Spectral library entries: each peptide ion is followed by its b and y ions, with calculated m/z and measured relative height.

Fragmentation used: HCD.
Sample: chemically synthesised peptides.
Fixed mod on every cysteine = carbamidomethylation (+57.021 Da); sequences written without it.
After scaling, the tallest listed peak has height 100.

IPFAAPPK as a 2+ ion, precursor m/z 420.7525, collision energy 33
BEGIN PEAKS
147.113 / 16.0 = y1
211.144 / 9.0 = b2
244.166 / 19.0 = y2
341.218 / 100.0 = y3
358.213 / 1.0 = b3
364.211 / 61.0 = y7++
412.255 / 17.0 = y4
429.250 / 2.0 = b4
483.293 / 27.0 = y5
500.287 / 7.0 = b5
597.340 / 1.0 = b6
630.361 / 46.0 = y6
727.414 / 16.0 = y7
END PEAKS

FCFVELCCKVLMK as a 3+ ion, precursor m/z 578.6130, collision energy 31
BEGIN PEAKS
147.113 / 24.0 = y1
278.153 / 23.0 = y2
308.106 / 64.0 = b2
389.719 / 2.0 = y6++
391.237 / 15.0 = y3
455.175 / 8.0 = b3
469.735 / 8.0 = y7++
490.306 / 8.0 = y4
526.277 / 22.0 = y8++
554.243 / 2.0 = b4
590.798 / 34.0 = y9++
618.401 / 5.0 = y5
640.332 / 46.0 = y10++
683.286 / 2.0 = b5
713.866 / 100.0 = y11++
778.431 / 13.0 = y6
793.882 / 40.0 = y12++
796.370 / 1.0 = b6
938.462 / 26.0 = y7
1051.546 / 21.0 = y8
1180.589 / 28.0 = y9
1279.657 / 6.0 = y10
1343.594 / 1.0 = b10
END PEAKS

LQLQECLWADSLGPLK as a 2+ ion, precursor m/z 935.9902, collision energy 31
BEGIN PEAKS
147.113 / 5.0 = y1
242.150 / 100.0 = b2
260.197 / 2.0 = y2
355.234 / 17.0 = b3
357.250 / 14.0 = y3
414.271 / 37.0 = y4
483.293 / 4.0 = b4
527.355 / 9.0 = y5
612.335 / 4.0 = b5
614.387 / 27.0 = y6
729.414 / 19.0 = y7
772.366 / 4.0 = b6
800.451 / 39.0 = y8
815.419 / 2.0 = y14++
885.450 / 2.0 = b7
986.531 / 45.0 = y9
1071.529 / 2.0 = b8
1099.615 / 18.0 = y10
1259.645 / 23.0 = y11
1388.688 / 25.0 = y12
1516.746 / 9.0 = y13
1629.830 / 10.0 = y14
END PEAKS

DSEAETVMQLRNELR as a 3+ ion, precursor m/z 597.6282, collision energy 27
BEGIN PEAKS
175.119 / 11.6 = y1
203.066 / 9.3 = b2
288.203 / 14.0 = y2
332.109 / 9.3 = b3
403.146 / 7.0 = b4
464.770 / 4.7 = y7++
530.290 / 18.6 = y8++
531.289 / 4.7 = y4
579.824 / 14.0 = y9++
630.348 / 44.2 = y10++
694.869 / 62.8 = y11++
730.388 / 100.0 = y12++
794.909 / 30.2 = y13++
END PEAKS

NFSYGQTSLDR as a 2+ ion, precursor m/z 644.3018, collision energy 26
BEGIN PEAKS
175.119 / 5.0 = y1
262.119 / 46.0 = b2
290.146 / 3.0 = y2
349.151 / 15.0 = b3
403.230 / 3.0 = y3
470.230 / 3.0 = y8++
490.262 / 9.0 = y4
513.746 / 2.0 = y9++
587.280 / 5.0 = y10++
591.310 / 15.0 = y5
719.368 / 11.0 = y6
776.390 / 55.0 = y7
939.453 / 45.0 = y8
1026.485 / 100.0 = y9
END PEAKS